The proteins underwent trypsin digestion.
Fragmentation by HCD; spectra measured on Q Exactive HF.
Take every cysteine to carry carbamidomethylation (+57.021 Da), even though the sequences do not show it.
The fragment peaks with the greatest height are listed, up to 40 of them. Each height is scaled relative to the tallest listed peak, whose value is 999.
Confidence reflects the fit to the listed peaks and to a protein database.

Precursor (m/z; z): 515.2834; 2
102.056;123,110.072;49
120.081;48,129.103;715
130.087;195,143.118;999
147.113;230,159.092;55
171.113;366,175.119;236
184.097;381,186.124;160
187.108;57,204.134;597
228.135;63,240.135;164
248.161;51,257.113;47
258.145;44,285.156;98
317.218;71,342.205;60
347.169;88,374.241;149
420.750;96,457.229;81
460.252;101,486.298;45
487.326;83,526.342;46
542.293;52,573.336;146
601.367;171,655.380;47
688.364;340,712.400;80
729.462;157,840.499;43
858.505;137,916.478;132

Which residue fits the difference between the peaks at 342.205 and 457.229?
The gap is 115.024, which matches aspartate (D), residue mass 115.027.

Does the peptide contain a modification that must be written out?
Yes, this peptide carries succinylation on K2.

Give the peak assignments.
| m/z | ion |
|---|---|
| 175.12 | y1 |
| 347.17 | y3 |
| 460.25 | y4 |
| 573.34 | y5 |
| 688.36 | y6 |
| 916.48 | y7 |
| 342.21 | b2 |
| 457.23 | b3 |

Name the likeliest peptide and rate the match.
1. IK[Succinyl]DILGDR | confident

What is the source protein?
Amine oxidase [flavin-containing] B (Maob, Q8BW75), residues 221 to 228.

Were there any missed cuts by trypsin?
No.